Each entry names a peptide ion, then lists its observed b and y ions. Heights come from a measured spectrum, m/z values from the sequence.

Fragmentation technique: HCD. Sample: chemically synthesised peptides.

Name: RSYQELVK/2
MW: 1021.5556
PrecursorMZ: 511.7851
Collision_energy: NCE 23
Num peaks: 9
147.113 834 y(1)
246.181 368 y(2)
332.656 165 b(5)^2
359.265 235 y(3)
389.198 228 b(6)^2
438.732 91 b(7)^2
664.305 581 b(5)
777.389 575 b(6)
876.457 999 b(7)

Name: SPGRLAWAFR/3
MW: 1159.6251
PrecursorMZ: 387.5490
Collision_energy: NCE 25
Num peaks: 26
161.597 2 y(2)^2
175.119 55 y(1)
185.092 41 b(2)
197.116 13 y(3)^2
199.611 6 b(4)^2
242.114 2 b(3)
256.153 13 b(5)^2
290.156 23 y(4)^2
291.672 44 b(6)^2
322.187 97 y(2)
382.216 7 y(6)^2
384.711 19 b(7)^2
393.224 288 y(3)
398.215 17 b(4)
420.230 5 b(8)^2
460.267 14 y(7)^2
488.777 999 y(8)^2
493.764 4 b(9)^2
511.299 16 b(5)
537.304 723 y(9)^2
579.304 172 y(4)
582.336 93 b(6)
650.341 29 y(5)
763.425 13 y(6)
768.415 9 b(7)
839.452 2 b(8)

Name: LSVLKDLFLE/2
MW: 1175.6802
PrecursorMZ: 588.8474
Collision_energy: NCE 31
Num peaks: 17
148.060 999 y(1)
201.123 393 b(2)
261.145 655 y(2)
300.192 189 b(3)
408.213 35 y(3)
413.276 86 b(4)
458.779 10 b(8)^2
515.321 11 b(9)^2
541.371 64 b(5)
656.398 199 b(6)
764.419 273 y(6)
769.482 339 b(7)
877.503 332 y(7)
916.550 930 b(8)
976.571 227 y(8)
1029.634 152 b(9)
1063.603 200 y(9)

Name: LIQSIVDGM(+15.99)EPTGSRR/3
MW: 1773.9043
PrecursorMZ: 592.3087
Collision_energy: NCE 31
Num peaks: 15
175.119 115 y(1)
227.175 224 b(2)
337.191 136 y(6)^2
355.234 100 b(3)
442.266 21 b(4)
503.740 904 y(9)^2
561.254 389 y(10)^2
610.788 646 y(11)^2
667.330 296 y(12)^2
673.374 97 y(6)
710.846 925 y(13)^2
774.875 999 y(14)^2
802.417 77 y(7)
831.417 119 y(15)^2
1006.473 24 y(9)

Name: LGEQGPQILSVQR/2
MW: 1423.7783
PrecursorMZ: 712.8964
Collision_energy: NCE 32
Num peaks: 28
171.113 234 b(2)
175.119 165 y(1)
300.155 261 b(3)
303.178 220 y(2)
402.246 165 y(3)
422.256 3 y(7)^2
428.214 143 b(4)
470.782 204 y(8)^2
485.235 88 b(5)
489.278 785 y(4)
499.293 32 y(9)^2
563.322 75 y(10)^2
582.288 16 b(6)
602.362 876 y(5)
627.844 8 y(11)^2
656.354 9 y(12)^2
710.347 47 b(7)
715.446 316 y(6)
823.431 48 b(8)
843.505 75 y(7)
936.515 15 b(9)
940.557 737 y(8)
997.579 999 y(9)
1023.547 3 b(10)
1122.615 2 b(11)
1125.637 114 y(10)
1254.680 16 y(11)
1311.702 44 y(12)

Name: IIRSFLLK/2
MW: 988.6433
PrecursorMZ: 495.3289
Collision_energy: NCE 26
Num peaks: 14
147.113 570 y(1)
227.175 35 b(2)
260.197 254 y(2)
309.192 11 b(5)^2
365.734 48 b(6)^2
373.281 29 y(3)
383.277 32 b(3)
438.787 33 y(7)^2
607.381 38 y(5)
617.377 199 b(5)
730.461 931 b(6)
763.482 77 y(6)
843.545 999 b(7)
876.567 37 y(7)

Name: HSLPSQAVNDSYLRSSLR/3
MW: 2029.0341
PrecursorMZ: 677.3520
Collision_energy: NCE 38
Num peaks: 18
175.119 442 y(1)
225.098 618 b(2)
288.203 75 y(2)
338.182 91 b(3)
361.185 17 b(7)^2
375.235 17 y(3)
462.267 85 y(4)
491.277 434 y(8)^2
605.812 23 y(10)^2
655.347 29 y(11)^2
690.865 121 y(12)^2
721.363 19 b(7)
754.894 76 y(13)^2
798.410 135 y(14)^2
846.937 999 y(15)^2
903.479 183 y(16)^2
946.995 283 y(17)^2
981.548 119 y(8)

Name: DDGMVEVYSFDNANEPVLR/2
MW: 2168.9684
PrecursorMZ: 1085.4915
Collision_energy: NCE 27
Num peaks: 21
175.119 131 y(1)
288.083 294 b(3)
288.203 81 y(2)
419.123 410 b(4)
484.324 590 y(4)
518.192 237 b(5)
613.367 111 y(5)
647.234 362 b(6)
727.410 147 y(6)
746.303 252 b(7)
798.447 116 y(7)
909.366 114 b(8)
912.490 260 y(8)
1027.517 347 y(9)
1174.585 315 y(10)
1261.617 834 y(11)
1424.680 999 y(12)
1443.573 49 b(13)
1523.749 346 y(13)
1652.792 287 y(14)
1751.860 66 y(15)